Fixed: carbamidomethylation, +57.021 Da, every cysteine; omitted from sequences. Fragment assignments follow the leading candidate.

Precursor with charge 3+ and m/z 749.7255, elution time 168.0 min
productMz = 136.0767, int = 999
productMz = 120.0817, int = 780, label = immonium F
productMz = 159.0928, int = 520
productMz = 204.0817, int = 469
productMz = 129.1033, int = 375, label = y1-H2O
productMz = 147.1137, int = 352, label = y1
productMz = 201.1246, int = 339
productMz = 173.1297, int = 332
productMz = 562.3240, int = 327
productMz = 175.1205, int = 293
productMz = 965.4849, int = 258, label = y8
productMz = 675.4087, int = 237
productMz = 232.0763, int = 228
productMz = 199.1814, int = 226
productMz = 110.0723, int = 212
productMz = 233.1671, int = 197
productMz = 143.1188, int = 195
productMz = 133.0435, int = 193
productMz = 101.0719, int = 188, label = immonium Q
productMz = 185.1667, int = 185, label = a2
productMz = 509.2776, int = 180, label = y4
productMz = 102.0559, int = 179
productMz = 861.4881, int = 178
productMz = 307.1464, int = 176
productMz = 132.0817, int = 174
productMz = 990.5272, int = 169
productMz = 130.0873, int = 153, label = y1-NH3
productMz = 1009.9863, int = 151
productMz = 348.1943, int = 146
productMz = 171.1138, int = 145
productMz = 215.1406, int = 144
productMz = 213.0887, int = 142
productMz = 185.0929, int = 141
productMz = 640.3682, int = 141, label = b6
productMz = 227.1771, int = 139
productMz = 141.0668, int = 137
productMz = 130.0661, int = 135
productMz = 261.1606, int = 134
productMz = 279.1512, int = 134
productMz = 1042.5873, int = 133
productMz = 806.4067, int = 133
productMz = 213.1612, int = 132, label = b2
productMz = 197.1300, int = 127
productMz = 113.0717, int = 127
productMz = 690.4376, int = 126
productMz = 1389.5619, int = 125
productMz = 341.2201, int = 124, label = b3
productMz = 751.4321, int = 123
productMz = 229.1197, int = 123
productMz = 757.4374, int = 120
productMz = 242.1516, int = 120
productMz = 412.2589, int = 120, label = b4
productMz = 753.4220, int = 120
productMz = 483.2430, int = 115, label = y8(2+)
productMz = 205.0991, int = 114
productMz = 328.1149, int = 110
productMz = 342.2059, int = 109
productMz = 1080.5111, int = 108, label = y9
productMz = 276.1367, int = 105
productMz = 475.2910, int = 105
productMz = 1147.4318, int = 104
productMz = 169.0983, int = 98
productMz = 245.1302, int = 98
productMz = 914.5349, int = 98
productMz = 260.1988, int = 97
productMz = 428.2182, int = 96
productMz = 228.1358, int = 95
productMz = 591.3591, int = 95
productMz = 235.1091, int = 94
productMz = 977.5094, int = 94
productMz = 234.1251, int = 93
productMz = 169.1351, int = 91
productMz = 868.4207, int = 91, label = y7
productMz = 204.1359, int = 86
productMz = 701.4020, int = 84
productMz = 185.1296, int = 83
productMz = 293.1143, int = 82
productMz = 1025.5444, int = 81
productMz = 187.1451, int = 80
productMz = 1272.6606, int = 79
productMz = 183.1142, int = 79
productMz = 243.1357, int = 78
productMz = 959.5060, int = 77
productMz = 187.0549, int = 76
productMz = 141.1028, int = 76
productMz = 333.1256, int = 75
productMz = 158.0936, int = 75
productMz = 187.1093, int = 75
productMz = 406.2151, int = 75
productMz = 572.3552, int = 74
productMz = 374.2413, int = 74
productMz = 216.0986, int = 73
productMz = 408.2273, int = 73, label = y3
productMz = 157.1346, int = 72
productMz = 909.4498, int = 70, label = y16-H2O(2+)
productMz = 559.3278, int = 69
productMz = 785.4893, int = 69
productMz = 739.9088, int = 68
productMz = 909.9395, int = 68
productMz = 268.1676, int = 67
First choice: IVQAIDLLDSVDPDMITNFK - firm
Formula: C100H163N23O33S | Monoisotopic mass: 2246.1504 Da | Share of listed intensity explained: 22% | Cleavages seen: 10 of 19 | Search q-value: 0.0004 | Species: Candida albicans | Observed mass: 2246.155 Da

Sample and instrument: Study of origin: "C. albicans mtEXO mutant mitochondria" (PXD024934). Derived from Candida albicans. Sample details: material: isolated mitochondria; extract: FASP trypsin digest. Protease used: trypsin. Data were collected with HCD fragmentation on LTQ Orbitrap Elite.